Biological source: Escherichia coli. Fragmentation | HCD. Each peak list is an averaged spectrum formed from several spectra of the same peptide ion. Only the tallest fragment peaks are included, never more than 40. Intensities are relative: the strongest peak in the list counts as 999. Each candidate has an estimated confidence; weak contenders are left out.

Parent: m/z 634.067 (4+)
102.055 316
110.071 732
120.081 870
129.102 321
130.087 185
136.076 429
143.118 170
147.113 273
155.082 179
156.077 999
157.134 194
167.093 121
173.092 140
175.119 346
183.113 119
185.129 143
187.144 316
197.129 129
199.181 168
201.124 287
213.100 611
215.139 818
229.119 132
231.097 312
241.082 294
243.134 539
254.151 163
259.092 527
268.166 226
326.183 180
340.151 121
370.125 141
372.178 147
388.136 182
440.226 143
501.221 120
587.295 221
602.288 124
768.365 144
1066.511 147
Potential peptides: {"IEEEVATILAGFGHGEGHVFNLGH": "90%"}
Elemental formula: C114H169N31O35
Protein: Uroporphyrinogen decarboxylase (hemE, P29680)
Order not fixed by the main ion series: I1-E2, V5-L9, A10-G13, G15-V19
Interpreted peaks:
102.055 316 imm(E)
110.071 732 imm(H)
120.081 870 imm(F)
129.102 321 unknown
130.087 185 unknown
136.076 429 unknown
143.118 170 unknown
147.113 273 unknown
155.082 179 internal-AT-H2O
156.077 999 y(1)
157.134 194 internal-LA-CO
167.093 121 unknown
173.092 140 internal-AT
175.119 346 unknown
183.113 119 unknown
185.129 143 internal-LA
187.144 316 unknown
197.129 129 unknown
199.181 168 unknown
201.124 287 internal-EV-CO
213.100 611 y(2)
215.139 818 a(2)
229.119 132 internal-EV
231.097 312 internal-EE-CO
241.082 294 internal-EE-H2O
243.134 539 b(2)
254.151 163 unknown
259.092 527 internal-EE
268.166 226 unknown
326.183 180 y(3)
340.151 121 unknown
370.125 141 internal-EEE-H2O
372.178 147 b(3)
388.136 182 internal-EEE
440.226 143 y(4)
501.221 120 b(4)
587.295 221 y(5)
602.288 124 y(11)(2+)
768.365 144 y(15)(2+)
1066.511 147 y(10)